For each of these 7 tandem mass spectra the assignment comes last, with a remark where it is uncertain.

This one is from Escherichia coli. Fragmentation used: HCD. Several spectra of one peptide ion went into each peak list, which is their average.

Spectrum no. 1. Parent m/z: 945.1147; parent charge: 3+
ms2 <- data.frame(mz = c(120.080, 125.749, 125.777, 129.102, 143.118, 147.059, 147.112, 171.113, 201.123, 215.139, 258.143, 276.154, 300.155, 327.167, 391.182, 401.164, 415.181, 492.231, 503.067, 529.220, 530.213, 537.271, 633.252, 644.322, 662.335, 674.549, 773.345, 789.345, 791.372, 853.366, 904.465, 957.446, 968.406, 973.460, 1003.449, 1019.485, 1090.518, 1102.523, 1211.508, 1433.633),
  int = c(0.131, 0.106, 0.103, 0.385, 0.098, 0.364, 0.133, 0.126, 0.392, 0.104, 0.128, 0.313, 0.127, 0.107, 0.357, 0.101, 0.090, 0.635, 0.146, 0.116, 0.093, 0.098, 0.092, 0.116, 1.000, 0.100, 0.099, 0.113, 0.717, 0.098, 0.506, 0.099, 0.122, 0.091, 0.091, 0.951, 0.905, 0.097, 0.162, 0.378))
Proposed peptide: [+14.0157]-GVC[+57.0215]TLEDLAEQGIDDLADIEGLTDEK (prob. 99%)
Calculated monoisotopic mass: 2832.3223 Da
Protein's organism: Escherichia coli
Peak identities:
y6 662.335
y9 1019.485
y10 1090.518
y7 791.372
y4 492.231
y8 904.465
y1-H2O 129.102
y13 1433.633
y3 391.182
y2 276.154
y1 147.112
y2-H2O 258.143
internal DLA 300.155
b2 171.113
y6-H2O 644.322
b7 789.345
internal TL 215.139
internal GIDD 401.164
y18-H2O(2+) 957.446
a2 143.118
b10 1102.523
b9 973.460
internal DDLA 415.181

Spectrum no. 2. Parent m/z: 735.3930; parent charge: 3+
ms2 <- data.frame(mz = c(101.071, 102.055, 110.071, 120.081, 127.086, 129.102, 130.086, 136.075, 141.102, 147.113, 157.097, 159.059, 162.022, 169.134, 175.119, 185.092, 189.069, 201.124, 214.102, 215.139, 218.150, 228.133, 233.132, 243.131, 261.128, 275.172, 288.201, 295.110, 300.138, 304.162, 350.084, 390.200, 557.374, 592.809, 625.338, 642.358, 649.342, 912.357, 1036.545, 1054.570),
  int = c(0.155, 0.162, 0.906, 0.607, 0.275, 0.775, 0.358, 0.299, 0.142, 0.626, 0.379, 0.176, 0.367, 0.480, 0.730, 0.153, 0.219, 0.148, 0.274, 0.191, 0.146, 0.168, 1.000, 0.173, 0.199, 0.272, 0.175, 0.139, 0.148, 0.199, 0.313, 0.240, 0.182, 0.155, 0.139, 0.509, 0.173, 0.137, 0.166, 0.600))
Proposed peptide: MIIGNIHN[+15.9949]LQPW[+15.9949]LPQELR (prob. 40%) or M[+15.9949]IIGNIHN[+15.9949]LQPWLPQELR (prob. 15%) or none of these (prob. 45%)
Peak identities for the leading candidate:
H immonium 110.071
y1 175.119
y8 1054.570
b6 642.358
y2 288.201
y8-H2O 1036.545
E immonium 102.055
Q immonium 101.071
b6-NH3 625.338

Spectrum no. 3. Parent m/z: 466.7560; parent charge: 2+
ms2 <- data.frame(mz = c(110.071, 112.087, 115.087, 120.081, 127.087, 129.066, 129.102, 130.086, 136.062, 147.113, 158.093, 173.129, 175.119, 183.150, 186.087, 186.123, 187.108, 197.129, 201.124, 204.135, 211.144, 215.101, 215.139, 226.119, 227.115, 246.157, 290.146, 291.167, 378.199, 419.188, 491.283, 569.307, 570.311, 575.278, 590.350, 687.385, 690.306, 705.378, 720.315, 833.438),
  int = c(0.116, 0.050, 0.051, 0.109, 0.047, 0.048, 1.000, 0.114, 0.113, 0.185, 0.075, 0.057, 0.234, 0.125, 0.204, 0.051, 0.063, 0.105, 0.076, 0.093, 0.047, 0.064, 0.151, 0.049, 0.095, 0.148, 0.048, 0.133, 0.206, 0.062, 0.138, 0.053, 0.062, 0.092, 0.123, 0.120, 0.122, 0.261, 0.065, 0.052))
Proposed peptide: VTGDTQALK (prob. 90%)
Calculated monoisotopic mass: 931.4975 Da
Protein's organism: Escherichia coli
Peak identities:
y1-H2O 129.102
y1 147.113
y1-NH3 130.086
b2 201.124
a2 173.129
y8 833.438

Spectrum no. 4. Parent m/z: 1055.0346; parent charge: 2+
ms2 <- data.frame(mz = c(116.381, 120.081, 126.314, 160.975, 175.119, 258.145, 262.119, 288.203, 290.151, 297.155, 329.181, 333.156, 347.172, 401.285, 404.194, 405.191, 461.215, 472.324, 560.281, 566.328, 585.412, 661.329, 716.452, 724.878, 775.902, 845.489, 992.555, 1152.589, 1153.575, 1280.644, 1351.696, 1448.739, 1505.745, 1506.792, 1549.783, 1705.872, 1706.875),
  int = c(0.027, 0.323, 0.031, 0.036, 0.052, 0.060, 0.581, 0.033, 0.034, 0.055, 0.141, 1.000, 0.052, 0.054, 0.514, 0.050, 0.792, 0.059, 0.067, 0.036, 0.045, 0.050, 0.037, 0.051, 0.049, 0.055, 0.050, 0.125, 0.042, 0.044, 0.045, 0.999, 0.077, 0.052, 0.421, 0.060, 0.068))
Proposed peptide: [+43.0058]-AFAAGVTPAQC[+57.0215]FEMLALIR (prob. 99%)
Calculated monoisotopic mass: 2108.0547 Da
Protein's organism: Escherichia coli
Peak identities:
b3 333.156
y12 1448.739
b5 461.215
b2 262.119
b4 404.194
y13 1549.783
F immonium 120.081
internal AGVT 329.181
y9 1152.589
y15 isotope 1706.875
b6 560.281
internal GVT 258.145
y15 1705.872
y4 472.324
y7 845.489
internal PAQ 297.155
y3 401.285
internal FAAG 347.172
y1 175.119
y12(2+) 724.878
b7 661.329
b4 isotope 405.191
y8 992.555
y11 1351.696
y5 585.412
y10 1280.644
y9 isotope 1153.575
y6 716.452
internal FAA 290.151
y2 288.203

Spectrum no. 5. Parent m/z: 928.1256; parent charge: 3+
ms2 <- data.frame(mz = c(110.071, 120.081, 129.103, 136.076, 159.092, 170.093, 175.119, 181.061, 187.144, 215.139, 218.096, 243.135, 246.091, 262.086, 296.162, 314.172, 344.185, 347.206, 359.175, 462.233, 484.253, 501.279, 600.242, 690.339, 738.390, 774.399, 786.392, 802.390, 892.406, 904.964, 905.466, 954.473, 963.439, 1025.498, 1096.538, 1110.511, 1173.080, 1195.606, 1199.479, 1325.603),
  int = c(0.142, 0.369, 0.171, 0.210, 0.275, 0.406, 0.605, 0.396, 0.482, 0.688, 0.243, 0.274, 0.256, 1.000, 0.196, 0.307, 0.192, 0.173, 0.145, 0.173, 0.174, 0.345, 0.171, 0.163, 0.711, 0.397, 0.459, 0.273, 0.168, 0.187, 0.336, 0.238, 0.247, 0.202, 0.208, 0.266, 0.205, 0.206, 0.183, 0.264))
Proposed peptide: TLEWATSSPPPFYNF[+0.9840]AVVPHVHER (prob. 60%) or none of these (prob. 40%)
Peak identities:
b2 215.139
y1 175.119
a2 187.144
y6 774.399
F immonium 120.081
y15(2+) 905.466
W immonium 159.092
Y immonium 136.076
b3 344.185
internal WAT 359.175
H immonium 110.071

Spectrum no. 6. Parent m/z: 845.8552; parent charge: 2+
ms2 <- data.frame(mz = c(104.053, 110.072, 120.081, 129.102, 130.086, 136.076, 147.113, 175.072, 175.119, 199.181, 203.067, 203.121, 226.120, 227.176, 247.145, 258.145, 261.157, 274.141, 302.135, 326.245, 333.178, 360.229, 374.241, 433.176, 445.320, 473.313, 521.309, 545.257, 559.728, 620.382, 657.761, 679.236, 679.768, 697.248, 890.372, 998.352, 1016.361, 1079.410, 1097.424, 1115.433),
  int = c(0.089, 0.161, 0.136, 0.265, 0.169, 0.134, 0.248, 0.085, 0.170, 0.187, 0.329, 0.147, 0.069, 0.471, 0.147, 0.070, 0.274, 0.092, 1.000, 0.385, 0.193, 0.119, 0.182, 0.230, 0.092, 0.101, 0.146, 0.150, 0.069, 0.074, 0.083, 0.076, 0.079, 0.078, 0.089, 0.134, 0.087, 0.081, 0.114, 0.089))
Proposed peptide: SDVMVVGFDGTPDGEK, carrying a potassium ion in place of a proton (+37.956 Da) at an undetermined site (prob. 90%)
Protein's organism: Escherichia coli
Peak identities:
b3 302.135
b2 203.067
y1-H2O 129.102
y1 147.113
b4 433.176
y3 333.178
y1-NH3 130.086
y5 545.257
F immonium 120.081
a3 274.141
M immonium 104.053
a2 175.072
y2-H2O 258.145

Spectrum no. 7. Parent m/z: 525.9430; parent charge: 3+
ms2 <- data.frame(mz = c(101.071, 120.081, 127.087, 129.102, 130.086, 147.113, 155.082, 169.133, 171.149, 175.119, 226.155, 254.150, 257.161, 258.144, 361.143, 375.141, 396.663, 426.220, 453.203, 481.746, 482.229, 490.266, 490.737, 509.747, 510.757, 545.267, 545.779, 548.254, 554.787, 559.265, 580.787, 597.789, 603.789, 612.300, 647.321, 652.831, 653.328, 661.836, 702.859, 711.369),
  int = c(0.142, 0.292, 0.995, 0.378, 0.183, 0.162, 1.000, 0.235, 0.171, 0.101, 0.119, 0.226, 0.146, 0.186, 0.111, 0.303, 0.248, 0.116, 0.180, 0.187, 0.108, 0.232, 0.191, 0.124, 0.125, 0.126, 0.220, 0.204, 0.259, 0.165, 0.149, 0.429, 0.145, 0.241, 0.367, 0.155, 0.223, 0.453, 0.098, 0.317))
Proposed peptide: GPVVDENALIAALQK and a potassium ion in place of a proton (+37.956 Da), position not fixed by the fragments (prob. 90%)
Protein's organism: Escherichia coli
Peak identities:
b2 155.082
a2 127.087
y12(2+) 661.836
y1-H2O 129.102
y13(2+) 711.369
y10(2+) 554.787
y11(2+) 612.300
b3 254.150
y12-NH3(2+) 653.328
y10-H2O(2+) 545.779
y2-NH3 258.144
y1-NH3 130.086
y1 147.113
y12-H2O(2+) 652.831
y2-H2O 257.161
y11-NH3(2+) 603.789
Q immonium 101.071
a3 226.155
y13-NH3(2+) 702.859